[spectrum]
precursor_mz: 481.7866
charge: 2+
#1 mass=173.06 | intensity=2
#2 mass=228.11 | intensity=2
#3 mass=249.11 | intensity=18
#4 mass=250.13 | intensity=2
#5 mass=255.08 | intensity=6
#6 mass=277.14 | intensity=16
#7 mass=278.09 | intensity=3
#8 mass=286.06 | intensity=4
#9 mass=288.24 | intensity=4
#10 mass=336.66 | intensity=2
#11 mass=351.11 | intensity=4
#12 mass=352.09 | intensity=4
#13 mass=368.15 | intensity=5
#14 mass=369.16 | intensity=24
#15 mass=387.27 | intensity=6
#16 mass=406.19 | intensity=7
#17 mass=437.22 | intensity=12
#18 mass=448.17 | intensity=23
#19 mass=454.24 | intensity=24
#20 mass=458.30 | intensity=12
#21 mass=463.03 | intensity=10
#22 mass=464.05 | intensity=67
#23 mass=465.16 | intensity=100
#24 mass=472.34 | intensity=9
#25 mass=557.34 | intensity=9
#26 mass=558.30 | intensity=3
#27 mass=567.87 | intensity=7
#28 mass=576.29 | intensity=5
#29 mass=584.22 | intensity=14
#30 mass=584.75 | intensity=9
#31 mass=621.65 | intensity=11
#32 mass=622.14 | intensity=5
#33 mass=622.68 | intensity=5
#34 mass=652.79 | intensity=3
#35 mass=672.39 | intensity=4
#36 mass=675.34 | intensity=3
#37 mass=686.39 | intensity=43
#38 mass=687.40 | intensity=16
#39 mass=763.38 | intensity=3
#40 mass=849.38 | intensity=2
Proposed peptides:
1) LYEVAVIR [0.99]
Calculated monoisotopic mass: 961.5597 Da; Error: -1.1 ppm; Backbone bonds with an ion: 6 of 7; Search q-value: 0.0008; Protein: Autophagy-related protein 11 (ATG11, Q12527); Location: 990-997; Species: Saccharomyces cerevisiae; Measured neutral mass: 961.559 Da; Order taken from the database: I7-R8
Assigned peaks:
249.11,a2
277.14,b2
288.24,y2
369.16,y3-H2O
387.27,y3
406.19,b3
458.30,y4
557.34,y5
576.29,b5
675.34,b6
686.39,y6
687.40,y6 13C
849.38,y7

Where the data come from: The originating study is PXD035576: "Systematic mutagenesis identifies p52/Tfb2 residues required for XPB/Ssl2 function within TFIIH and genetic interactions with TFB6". This one is from Saccharomyces cerevisiae. The sample: material: Rad3-protein A immunoprecipitate (TFIIH) from whole-cell extract; medium: CSM minus leucine; extract: IgG pull-down, TEV elution, trypsin digest. Proteolysis was carried out with trypsin. The peptides were measured on Orbitrap Eclipse. Expect fragment mass errors of up to 0.5 m/z.